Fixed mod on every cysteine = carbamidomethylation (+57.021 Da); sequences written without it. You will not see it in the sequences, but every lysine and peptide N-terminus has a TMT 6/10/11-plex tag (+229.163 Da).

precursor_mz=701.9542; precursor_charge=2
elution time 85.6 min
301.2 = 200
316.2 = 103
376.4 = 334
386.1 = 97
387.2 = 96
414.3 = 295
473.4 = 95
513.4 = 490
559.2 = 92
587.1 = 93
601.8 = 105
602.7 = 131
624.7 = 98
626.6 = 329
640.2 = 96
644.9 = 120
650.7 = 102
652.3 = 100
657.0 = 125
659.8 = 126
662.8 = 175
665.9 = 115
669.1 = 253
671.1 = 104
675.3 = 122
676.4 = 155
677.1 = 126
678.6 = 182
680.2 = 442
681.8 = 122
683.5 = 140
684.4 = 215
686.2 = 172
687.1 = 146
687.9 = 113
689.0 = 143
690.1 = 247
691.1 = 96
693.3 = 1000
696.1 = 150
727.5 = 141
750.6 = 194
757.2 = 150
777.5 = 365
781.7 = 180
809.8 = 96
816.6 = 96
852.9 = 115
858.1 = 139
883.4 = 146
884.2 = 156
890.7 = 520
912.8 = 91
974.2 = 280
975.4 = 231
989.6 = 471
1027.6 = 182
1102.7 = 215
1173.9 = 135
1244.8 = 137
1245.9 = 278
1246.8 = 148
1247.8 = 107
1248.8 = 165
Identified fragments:
376.4,y1
676.4,y4
777.5,y5
890.7,y6
989.6,y7
1102.7,y8
301.2,b1
414.3,b2
513.4,b3
626.6,b4
727.5,b5
693.3,p-H2O²⁺
Top hit: ALVITNSVK (prob. 99%)
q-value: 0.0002; Source protein: ATP-binding cassette sub-family C member 3 (ABCC3, O15438); Protein's organism: Homo sapiens; Order not fixed by the main ion series: N6-V8

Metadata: Source organism: Homo sapiens. Proteolysis was carried out with trypsin. The fragmentation method was CID, and the measurements were made on Orbitrap Fusion Lumos. Fragment tolerance: 0.5 m/z.